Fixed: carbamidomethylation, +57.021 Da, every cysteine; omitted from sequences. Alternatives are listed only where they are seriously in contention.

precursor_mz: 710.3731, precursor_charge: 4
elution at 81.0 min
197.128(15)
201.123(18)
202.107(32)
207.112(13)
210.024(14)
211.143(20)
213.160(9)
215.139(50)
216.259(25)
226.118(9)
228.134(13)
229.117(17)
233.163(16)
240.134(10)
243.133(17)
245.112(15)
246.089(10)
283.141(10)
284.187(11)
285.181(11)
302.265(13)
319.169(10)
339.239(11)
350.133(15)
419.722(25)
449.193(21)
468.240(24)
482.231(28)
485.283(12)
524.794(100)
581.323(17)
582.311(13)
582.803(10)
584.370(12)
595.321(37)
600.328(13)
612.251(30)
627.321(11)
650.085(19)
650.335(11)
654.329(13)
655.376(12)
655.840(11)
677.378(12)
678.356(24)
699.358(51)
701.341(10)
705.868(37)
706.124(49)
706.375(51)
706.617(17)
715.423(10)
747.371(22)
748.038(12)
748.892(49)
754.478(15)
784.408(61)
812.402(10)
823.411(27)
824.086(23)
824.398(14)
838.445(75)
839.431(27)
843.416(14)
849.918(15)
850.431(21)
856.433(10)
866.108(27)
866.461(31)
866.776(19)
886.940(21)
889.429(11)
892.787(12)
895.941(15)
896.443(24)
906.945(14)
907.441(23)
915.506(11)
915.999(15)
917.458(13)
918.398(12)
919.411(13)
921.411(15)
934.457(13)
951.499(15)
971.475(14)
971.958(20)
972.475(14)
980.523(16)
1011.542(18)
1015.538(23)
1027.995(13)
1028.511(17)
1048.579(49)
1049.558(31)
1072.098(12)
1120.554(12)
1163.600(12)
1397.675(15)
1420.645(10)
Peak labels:
- 201.123: DI-CO internal
- 211.143: PI internal
- 215.139: a2
- 229.117: DI internal
- 243.133: b2
- 246.089: NM internal
- 319.169: y3
- 339.239: PIK internal
- 350.133: SFD internal
- 419.722: y7(2+)
- 468.240: b4-H2O
- 482.231: y4
- 524.794: y9(2+)
- 581.323: b5-H2O
- 582.311: y10(2+)
- 595.321: y5
- 627.321: b11-H2O(2+)
- 655.840: y11(2+)
- 699.358: y12(2+)
- 705.868: parent-H2O(4+)
- 706.124: parent-NH3(4+)
- 706.375: parent-NH3(4+) isotope
- 747.371: y20(3+)
- 748.892: y13(2+)
- 784.408: y14(2+)
- 823.411: y22(3+)
- 838.445: y7
- 849.918: y15(2+)
- 866.108: y23(3+)
- 886.940: b16-H2O(2+)
- 895.941: b16(2+)
- 896.443: b16(2+) isotope
- 906.945: y16(2+)
- 907.441: y16(2+) isotope
- 971.475: y17(2+)
- 1027.995: y18(2+)
- 1048.579: y9
- 1120.554: y20(2+)
- 1163.600: y10
- 1397.675: y12
Sequence: EIKDIGKLENMAVSFDPIKDIYSGR (very high)
Mods: none
Error: -0.0 ppm
Cleavages seen: 17 of 24
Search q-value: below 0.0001
Neutral mass: 2837.463 Da

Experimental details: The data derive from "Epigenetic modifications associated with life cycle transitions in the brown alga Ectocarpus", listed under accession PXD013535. Species sampled: Ectocarpus siliculosus. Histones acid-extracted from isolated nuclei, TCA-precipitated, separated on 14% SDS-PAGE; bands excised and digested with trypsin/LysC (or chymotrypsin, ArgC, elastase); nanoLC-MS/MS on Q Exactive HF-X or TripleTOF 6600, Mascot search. Experimental condition: strain: Ec32; material: histones from isolated nuclei; extract: acid-extracted histones, SDS-PAGE gel band, protease digest. Proteolytic enzyme: trypsin. Run on Q Exactive HF-X, fragmented with HCD.